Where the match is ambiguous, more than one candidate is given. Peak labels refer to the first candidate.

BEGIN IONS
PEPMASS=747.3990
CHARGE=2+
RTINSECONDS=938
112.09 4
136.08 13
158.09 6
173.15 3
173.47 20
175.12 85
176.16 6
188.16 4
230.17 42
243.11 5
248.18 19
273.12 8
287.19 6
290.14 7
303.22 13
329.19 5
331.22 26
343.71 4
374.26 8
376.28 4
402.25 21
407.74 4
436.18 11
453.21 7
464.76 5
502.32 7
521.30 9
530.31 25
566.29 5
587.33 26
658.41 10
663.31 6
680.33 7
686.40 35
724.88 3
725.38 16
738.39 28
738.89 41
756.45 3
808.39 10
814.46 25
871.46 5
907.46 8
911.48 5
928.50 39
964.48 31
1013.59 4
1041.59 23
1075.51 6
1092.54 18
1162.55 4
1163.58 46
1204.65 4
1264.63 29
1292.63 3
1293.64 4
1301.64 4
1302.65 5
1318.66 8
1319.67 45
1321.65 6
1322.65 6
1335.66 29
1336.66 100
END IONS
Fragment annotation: 175.12 (y1 +R), 290.14 (y2 +D), 453.21 (y3 +Y), 566.29 (y4 +L), 680.33 (y5 +N), 808.39 (y6 +Q), 907.46 (y7 +V), 964.48 (y8 +G), 1092.54 (y9 +Q), 1163.58 (y10 +A), 331.22 (b1 +[+229.1629]-T), 402.25 (b2 +A), 530.31 (b3 +Q), 587.33 (b4 +G), 686.40 (b5 +V), 814.46 (b6 +Q), 928.50 (b7 +N), 1041.59 (b8 +L), 1204.65 (b9 +Y), 1319.67 (b10 +D), 158.09 (y1-NH3), 273.12 (y2-NH3), 436.18 (y3-NH3), 663.31 (y5-NH3), 1075.51 (y9-NH3), 911.48 (b7-NH3), 1302.65 (b10-NH3), 303.22 (a1), 374.26 (a2), 502.32 (a3), 658.41 (a5), 1013.59 (a8), 738.39 (precursor-H2O++), 738.89 (precursor-NH3++), 243.11 (internal-QN), 112.09 (imm. R-NH3), 136.08 (imm. Y), 230.17 (cleaved tag)
Leading candidate: [+229.1629]-TAQGVQNLYDR
Estimated confidence: 99%
Other contenders: n/a
Calculated mass: 1492.7837 Da; Precursor mass error: -0.2 ppm; Explained intensity: 70%; Bonds covered: 10 of 10; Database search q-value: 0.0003; From protein: Methylenetetrahydrofolate reductase-like protein (CTHT_0033700, G0S5U9); Location: 27-37; Taxon: Chaetomium thermophilum; Neutral mass: 1492.783 Da; Residues whose order the peaks leave open: none

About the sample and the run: Sample: Thermochaetoides thermophila. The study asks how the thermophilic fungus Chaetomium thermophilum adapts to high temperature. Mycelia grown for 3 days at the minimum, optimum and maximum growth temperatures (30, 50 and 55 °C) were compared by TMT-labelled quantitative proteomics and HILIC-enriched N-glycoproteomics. Experimental condition: strain: CGMCC 3.17990; material: mycelium; medium: CCM medium; time: 3 days growth; temperature: 30, 50 and 55 °C mixed in one TMT set; fraction: 1. Proteolytic enzyme: trypsin. Recorded with HCD fragmentation (instrument: Q Exactive Plus).